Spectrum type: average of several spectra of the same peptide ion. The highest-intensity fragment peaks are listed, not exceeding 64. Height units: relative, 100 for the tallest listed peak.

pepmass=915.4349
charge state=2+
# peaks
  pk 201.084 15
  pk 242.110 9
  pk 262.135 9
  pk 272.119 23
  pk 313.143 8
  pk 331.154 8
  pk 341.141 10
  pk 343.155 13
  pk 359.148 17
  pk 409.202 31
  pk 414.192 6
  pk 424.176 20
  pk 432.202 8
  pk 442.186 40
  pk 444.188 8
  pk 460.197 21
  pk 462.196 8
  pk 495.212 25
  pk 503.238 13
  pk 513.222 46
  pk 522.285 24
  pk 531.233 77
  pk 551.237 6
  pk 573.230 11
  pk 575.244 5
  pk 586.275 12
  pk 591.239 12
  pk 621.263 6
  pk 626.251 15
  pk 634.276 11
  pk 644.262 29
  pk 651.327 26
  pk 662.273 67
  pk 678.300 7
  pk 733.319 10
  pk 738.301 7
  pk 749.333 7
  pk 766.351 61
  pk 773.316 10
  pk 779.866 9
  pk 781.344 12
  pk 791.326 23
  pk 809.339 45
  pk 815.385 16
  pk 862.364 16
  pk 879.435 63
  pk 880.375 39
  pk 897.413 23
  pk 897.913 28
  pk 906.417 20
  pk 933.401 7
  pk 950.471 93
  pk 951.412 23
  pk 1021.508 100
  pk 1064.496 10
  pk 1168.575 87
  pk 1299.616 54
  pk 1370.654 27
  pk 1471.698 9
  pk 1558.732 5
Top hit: AEASTAMFAALDELFDK
Assignment confidence: 99%
Mods: none; Chemical formula: C81H124N18O28S; Calculated mass: 1828.8553 Da; Backbone bonds with an ion: 14 of 16
Assignments: 201.084 (b2), 262.135 (y2), 272.119 (b3), 331.154 (a4), 341.141 (b4-H2O), 359.148 (b4), 409.202 (y3), 432.202 (a5), 442.186 (b5-H2O), 460.197 (b5), 503.238 (a6), 513.222 (b6-H2O), 522.285 (y4), 531.233 (b6), 634.276 (a7), 644.262 (b7-H2O), 651.327 (y5), 662.273 (b7), 749.333 (y6-NH3), 766.351 (y6), 779.866 (y14^2), 781.344 (a8), 791.326 (b8-H2O), 809.339 (b8), 815.385 (y15^2), 862.364 (b9-H2O), 879.435 (y7), 880.375 (b9), 906.417 (precursor-H2O^2), 933.401 (b10-H2O), 950.471 (y8), 951.412 (b10), 1021.508 (y9), 1064.496 (b11), 1168.575 (y10), 1299.616 (y11), 1370.654 (y12), 1471.698 (y13), 1558.732 (y14)

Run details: Sample origin: Zea mays. Fragmented by CID.